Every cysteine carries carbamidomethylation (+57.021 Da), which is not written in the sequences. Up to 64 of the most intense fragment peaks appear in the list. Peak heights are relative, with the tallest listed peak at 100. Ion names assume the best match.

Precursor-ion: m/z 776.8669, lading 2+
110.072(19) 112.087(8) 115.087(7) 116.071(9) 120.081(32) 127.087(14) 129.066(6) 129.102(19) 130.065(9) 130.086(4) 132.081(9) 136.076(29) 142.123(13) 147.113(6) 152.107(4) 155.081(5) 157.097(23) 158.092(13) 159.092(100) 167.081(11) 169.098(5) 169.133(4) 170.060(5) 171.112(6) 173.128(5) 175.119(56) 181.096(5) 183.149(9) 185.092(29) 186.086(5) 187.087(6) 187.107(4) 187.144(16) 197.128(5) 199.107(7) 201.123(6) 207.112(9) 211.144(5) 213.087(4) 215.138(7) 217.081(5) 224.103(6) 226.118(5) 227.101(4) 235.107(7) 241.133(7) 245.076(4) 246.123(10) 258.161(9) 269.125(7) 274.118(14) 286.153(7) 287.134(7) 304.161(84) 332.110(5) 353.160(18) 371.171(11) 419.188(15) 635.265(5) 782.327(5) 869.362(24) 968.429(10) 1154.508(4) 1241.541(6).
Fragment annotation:
175.119,y1 +R
304.161,y2 +E
419.188,y3 +D
635.265,y5 +TD
782.327,y6 +F
869.362,y7 +S
968.429,y8 +V
1154.508,y9 +W
1241.541,y10 +S
215.138,b2 +IT
158.092,y1-NH3
286.153,y2-H2O
287.134,y2-NH3
197.128,b2-H2O
187.144,a2
157.097,int. PS-CO
167.081,int. PS-H2O
169.098,int. VS-H2O
171.112,int. TP-CO
181.096,int. TP-H2O
185.092,int. PS
187.107,int. VS
199.107,int. TP
207.112,int. SF-CO
217.081,int. TD
235.107,int. SF
245.076,int. DE
246.123,int. SW-CO
274.118,int. SW
332.110,int. TDD
353.160,int. PSW-H2O
371.171,int. PSW
112.087,R-NH3 immonium
120.081,F immonium
159.092,W immonium
ID: ITPSWVSFTDDER
Probability: 99%
Modifications: none
Formula: C69H101N17O24
Calculated mass: 1551.7205 Da
Error: -0.8 ppm
Intensity explained: 71%
Bonds covered: 10 of 12
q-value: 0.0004
Residues whose order the peaks leave open: I1-T2, T9-D10

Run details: Digest: trypsin. Peptides were fragmented with HCD.